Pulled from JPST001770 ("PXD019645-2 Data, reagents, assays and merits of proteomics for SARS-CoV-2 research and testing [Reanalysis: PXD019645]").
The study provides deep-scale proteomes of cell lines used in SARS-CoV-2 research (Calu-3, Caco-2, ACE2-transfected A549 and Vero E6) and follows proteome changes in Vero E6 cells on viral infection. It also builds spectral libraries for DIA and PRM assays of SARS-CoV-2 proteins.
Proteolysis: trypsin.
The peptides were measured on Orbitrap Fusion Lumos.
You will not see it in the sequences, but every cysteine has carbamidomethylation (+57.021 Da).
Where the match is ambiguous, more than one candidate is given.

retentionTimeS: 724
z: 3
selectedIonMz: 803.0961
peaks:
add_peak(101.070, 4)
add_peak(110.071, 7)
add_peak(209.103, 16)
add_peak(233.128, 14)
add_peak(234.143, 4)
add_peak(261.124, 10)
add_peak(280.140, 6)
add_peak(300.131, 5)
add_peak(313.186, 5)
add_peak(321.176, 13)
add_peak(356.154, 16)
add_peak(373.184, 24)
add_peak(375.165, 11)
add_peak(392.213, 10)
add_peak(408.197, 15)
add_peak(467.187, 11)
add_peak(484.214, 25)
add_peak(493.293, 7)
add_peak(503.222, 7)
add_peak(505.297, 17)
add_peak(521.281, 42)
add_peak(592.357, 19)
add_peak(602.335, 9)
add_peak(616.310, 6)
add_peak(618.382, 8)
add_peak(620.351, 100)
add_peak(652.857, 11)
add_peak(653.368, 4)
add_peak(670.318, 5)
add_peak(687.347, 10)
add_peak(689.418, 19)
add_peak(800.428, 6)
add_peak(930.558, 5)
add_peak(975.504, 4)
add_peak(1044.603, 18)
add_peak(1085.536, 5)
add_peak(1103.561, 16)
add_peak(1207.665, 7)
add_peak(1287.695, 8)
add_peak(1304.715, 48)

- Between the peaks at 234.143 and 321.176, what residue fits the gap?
  The separation is 87.033, consistent with serine (S) at residue mass 87.032.

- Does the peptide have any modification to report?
  No reportable modification.

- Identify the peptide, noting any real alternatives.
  {"HAAQLVPSNGQPYNQLAILASSK": "99%"}

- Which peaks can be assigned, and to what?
  - immonium Q, 101.07
- immonium H, 110.07
- b2, 209.10
- internal-PY-CO, 233.13
- y2, 234.14
- internal-PY, 261.12
- b3, 280.14
- internal-NGQ, 300.13
- internal-AQL, 313.19
- y3, 321.18
- internal-PSNG, 356.15
- internal-PYN, 375.17
- y4, 392.21
- b4, 408.20
- internal-PSNGQ, 484.21
- internal-QPYN, 503.22
- y5, 505.30
- b5, 521.28
- a6, 592.36
- b6-H2O, 602.34
- internal-PYNQL, 616.31
- y6, 618.38
- b6, 620.35
- y12 2+, 652.86
- internal-PYNQLA, 687.35
- y7, 689.42
- y9, 930.56
- b10, 975.50
- y10, 1044.60
- b11-H2O, 1085.54
- b11, 1103.56
- y11, 1207.67
- y12-NH3, 1287.70
- y12, 1304.72

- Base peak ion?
  The ion observed at m/z 620.351 is b6. It represents the first 6 residues (HAAQLV), charge 1+.